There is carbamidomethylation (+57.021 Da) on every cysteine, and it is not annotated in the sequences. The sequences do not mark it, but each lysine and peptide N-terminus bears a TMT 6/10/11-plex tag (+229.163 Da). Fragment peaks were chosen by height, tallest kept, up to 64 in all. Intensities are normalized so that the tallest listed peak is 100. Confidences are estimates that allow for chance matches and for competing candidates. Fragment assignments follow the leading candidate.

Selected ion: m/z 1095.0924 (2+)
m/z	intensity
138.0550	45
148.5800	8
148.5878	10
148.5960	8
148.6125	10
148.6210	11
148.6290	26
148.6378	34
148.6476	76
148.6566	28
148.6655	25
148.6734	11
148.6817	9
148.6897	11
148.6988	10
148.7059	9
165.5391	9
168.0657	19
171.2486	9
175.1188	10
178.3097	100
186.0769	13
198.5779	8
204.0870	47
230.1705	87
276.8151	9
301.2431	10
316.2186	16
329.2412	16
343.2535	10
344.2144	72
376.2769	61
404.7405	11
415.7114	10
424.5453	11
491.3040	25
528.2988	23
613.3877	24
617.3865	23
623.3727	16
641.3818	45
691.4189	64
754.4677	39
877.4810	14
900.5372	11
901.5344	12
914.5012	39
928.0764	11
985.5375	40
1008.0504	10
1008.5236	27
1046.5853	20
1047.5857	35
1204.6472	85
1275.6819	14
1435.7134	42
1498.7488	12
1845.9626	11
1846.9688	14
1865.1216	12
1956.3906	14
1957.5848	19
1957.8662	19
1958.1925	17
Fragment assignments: 376.28 y1 +K, 491.30 y2 +D, 691.42 y4 +SI, 877.48 y6 +AD, 1008.52 y7 +M, 1204.65 y9 +PV, 1275.68 y10 +A, 1435.71 y11 +C, 1845.96 y15, 344.21 b1 +N, 528.30 b3 +PS, 641.38 b4 +L, 754.47 b5 +I, 914.50 b6 +C, 985.54 b7 +A, 1498.75 b12, 623.37 b4-H2O, 316.22 a1, 613.39 a4, 230.17 intact tag, 1846.97 y15 iso1
Ranked matches:
- NPSLICAPVMADSIDK, probability 0.99
Mods: only the fixed ones | Backbone bonds with an ion: 11 of 15 | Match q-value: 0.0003 | Neutral mass: 2188.170 Da

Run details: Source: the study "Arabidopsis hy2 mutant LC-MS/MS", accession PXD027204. organism=Arabidopsis thaliana. Sample details: strain: Col-4; material: seedlings; genotype: wild type; medium: half-strength Murashige and Skoog, 1% sucrose, agar; fraction: 5. Proteins were cut into peptides with trypsin. Setup: Orbitrap Fusion Lumos, HCD.